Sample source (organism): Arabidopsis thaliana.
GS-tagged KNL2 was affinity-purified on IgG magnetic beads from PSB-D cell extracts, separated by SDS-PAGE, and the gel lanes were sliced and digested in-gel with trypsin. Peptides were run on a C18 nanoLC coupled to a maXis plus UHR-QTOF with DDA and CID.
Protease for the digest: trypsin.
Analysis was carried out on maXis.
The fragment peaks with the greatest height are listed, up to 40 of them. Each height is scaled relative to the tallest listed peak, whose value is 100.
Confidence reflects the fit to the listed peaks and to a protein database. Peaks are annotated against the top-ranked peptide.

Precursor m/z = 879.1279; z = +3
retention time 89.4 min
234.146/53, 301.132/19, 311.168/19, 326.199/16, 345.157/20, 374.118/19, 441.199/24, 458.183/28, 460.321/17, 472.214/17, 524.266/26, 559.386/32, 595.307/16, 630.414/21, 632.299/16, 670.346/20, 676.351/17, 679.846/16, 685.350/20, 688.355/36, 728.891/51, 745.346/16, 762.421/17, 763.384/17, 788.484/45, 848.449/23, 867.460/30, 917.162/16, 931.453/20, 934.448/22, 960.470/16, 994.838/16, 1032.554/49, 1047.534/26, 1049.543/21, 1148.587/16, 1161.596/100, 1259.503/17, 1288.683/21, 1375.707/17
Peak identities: 234.146 = y2, 460.321 = y4, 559.386 = y5, 630.414 = y6, 788.484 = y8, 1032.554 = y10, 1161.596 = y11, 1047.534 = b10, 1288.683 = b12, 1375.707 = b13, 867.460 = y16-H2O^2, 595.307 = b6-H2O, 374.118 = internal EDE
Peptide matches: {"LPTVDSISAYLQSVEDEASAVLISK": "highly likely, 90%"}
Mods: none; Elemental formula: C116H191N27O42; Precursor error: -0.8 ppm; Explained intensity: 44%; Bonds covered: 10 of 24; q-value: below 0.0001